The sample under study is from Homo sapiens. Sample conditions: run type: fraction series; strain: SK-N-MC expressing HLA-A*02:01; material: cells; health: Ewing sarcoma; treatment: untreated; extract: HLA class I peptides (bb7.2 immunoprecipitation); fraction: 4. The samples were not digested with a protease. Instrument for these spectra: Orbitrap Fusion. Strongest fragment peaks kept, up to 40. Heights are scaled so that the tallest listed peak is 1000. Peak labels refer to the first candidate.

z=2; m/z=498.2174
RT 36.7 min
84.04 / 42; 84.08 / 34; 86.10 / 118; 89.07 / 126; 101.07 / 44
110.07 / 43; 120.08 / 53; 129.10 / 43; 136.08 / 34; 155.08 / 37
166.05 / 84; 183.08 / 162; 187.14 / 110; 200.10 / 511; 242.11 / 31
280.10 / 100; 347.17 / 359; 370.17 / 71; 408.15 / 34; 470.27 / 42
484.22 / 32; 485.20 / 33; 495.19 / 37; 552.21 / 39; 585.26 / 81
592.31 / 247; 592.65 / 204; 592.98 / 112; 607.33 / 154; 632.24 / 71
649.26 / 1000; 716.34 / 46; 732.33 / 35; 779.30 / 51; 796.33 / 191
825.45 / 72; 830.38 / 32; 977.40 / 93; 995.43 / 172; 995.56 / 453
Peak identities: 166.05 y1; 280.10 y2; 408.15 y3; 495.19 y4; 552.21 y5; 649.26 y6; 796.33 y7; 200.10 b2; 347.17 b3; 716.34 b7; 830.38 b8; 585.26 y6-CH4SO; 632.24 y6-NH3; 732.33 y7-CH4SO; 779.30 y7-NH3; 183.08 b2-NH3; 484.22 b5-NH3; 995.43 prec; 155.08 int. PG; 242.11 int. PGS; 370.17 int. PGSQ; 84.04 imm(Q-NH3); 101.07 imm(Q); 120.08 imm(F)
Candidates, best first:
#1 AQFPGSQNM[Oxidation] - high
Chemical formula: C41H62N12O15S
Calculated monoisotopic mass: 994.4178 Da
Precursor error: +2.4 ppm
Explained intensity: 63%
Bond coverage: 7 of 8
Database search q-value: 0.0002
Source protein: Mastermind-like protein 1 (MAML1, Q92585)
Protein's organism: Homo sapiens
Order not fixed by the main ion series: A1-Q2